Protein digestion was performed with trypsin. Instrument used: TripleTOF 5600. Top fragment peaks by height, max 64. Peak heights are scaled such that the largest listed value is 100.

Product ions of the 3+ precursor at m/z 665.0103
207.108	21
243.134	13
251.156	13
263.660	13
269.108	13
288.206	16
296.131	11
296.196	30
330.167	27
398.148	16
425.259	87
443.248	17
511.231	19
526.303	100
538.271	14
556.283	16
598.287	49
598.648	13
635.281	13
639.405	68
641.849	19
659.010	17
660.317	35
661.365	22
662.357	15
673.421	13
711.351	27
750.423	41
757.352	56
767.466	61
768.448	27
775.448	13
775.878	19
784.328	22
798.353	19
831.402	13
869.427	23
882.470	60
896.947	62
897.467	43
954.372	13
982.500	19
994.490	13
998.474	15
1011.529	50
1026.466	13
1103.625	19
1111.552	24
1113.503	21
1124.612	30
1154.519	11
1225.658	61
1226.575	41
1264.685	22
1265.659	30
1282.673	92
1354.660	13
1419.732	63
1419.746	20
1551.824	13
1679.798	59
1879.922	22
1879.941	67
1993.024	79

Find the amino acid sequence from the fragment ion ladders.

For precursor m/z 665.0103 and charge 3+: neutral mass 1992.009 Da.

y ladder as read from the C-terminus, with water plus a proton (19.018) as the base:
y2 288.206: +269.188 = a gap that may be L/I + R (this step gives no order)
y3 425.259: +137.053 = H
y4 526.303: +101.044 = T
y5 639.405: +113.102 = L/I
y6 767.466: +128.061 = Q
y8 1011.529: +244.063 = a gap that may be D + E (this step gives no order)
y9 1124.612: +113.083 = L/I
y10 1225.658: +101.046 = T
y11 1282.673: +57.015 = G
y12 1419.732: +137.059 = H
y14 1679.798: +260.066 = a gap that may be E + M (this step gives no order)
Step from the final y ion to the whole peptide (MH+): 313.22 = a gap of unknown composition

b ions in order from the N-terminus, measured from a proton (1.007):
b 443.248: +442.241 = a gap of unknown composition
b 711.351: +268.103 = a gap that may be H + M (this step gives no order)
b 869.427: +158.076 = a gap that may be A + S, or G + T (this step gives no order)
b 982.500: +113.073 = L/I
b 1111.552: +129.052 = E
b 1226.575: +115.023 = D

Between the cleavages of b 443.248 and y 1679.798, by the precursor mass: 129.02 = E
Between the cleavages of b 443.248 and y 1419.732, by the precursor mass: 131.04 = M

Result: [gap 313.22]EMHGTLEDQLTH[gap 269.188], incomplete where a mass is shown. I and L are not distinguished.

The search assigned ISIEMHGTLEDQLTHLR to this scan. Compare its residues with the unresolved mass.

313.22 = ISI (calculated 313.200)
269.188 = LR (calculated 269.185)
Calculated mass 1992.010 Da; observed 1992.009 Da.

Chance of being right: 99%
Interpreted peaks: {"int(IE)": 243.134, "y4++": 263.660, "int(MH)": 269.108, "y2": 288.206, "b3-H2O": 296.196, "int(SIE)": 330.167, "int(EMH)": 398.148, "y3": 425.259, "b4": 443.248, "y4": 526.303, "b10++": 556.283, "y5": 639.405, "y11++": 641.849, "precursor-H2O+++": 659.010, "b6": 711.351, "y6-NH3": 750.423, "y6": 767.466, "y13++": 775.878, "y14-H2O++": 831.402, "b8": 869.427, "y7": 882.470, "y15++": 896.947, "b9": 982.500, "y8-NH3": 994.490, "y8": 1011.529, "b10": 1111.552, "y9": 1124.612, "y10": 1225.658, "b11": 1226.575, "y11-H2O": 1264.685, "y11-NH3": 1265.659, "y11": 1282.673, "y12": 1419.732, "y14": 1679.798, "y16": 1879.941, "precursor": 1993.024}